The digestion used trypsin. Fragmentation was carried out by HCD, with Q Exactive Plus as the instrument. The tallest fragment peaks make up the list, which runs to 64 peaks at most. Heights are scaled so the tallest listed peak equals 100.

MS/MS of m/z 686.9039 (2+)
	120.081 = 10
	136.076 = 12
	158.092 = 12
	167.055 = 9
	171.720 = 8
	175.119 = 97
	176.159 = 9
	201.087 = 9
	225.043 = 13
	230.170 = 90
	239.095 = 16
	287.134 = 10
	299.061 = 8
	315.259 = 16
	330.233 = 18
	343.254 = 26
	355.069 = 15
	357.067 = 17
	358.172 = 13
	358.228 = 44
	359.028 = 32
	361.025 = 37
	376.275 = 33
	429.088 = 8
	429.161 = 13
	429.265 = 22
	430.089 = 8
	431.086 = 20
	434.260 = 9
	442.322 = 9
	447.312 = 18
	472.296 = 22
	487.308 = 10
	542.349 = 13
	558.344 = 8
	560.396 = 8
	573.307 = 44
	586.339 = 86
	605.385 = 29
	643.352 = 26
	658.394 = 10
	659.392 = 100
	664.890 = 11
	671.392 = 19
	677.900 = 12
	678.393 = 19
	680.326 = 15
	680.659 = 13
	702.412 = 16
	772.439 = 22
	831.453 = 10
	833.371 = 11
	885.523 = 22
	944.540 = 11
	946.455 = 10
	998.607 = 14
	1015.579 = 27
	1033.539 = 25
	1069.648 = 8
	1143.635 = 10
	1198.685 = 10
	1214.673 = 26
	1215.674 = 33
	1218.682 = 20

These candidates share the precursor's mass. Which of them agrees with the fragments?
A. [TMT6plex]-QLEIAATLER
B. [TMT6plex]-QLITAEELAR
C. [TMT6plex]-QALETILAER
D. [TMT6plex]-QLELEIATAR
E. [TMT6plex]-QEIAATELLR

[TMT6plex]-QALETILAER, candidate C. The b and y ion matches total 5 for A, 5 for B, 14 for C, 4 for D and 6 for E.

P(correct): 0.99
Interpreted peaks: 175.119 is y1, 702.412 is y6, 831.453 is y7, 944.540 is y8, 1015.579 is y9, 358.228 is b1, 429.265 is b2, 542.349 is b3, 671.392 is b4, 772.439 is b5, 885.523 is b6, 998.607 is b7, 1069.648 is b8, 1198.685 is b9, 158.092 is y1-NH3, 287.134 is y2-NH3, 358.172 is y3-NH3, 330.233 is a1, 677.900 is precursor-H2O++, 678.393 is precursor-NH3++, 230.170 is tag ion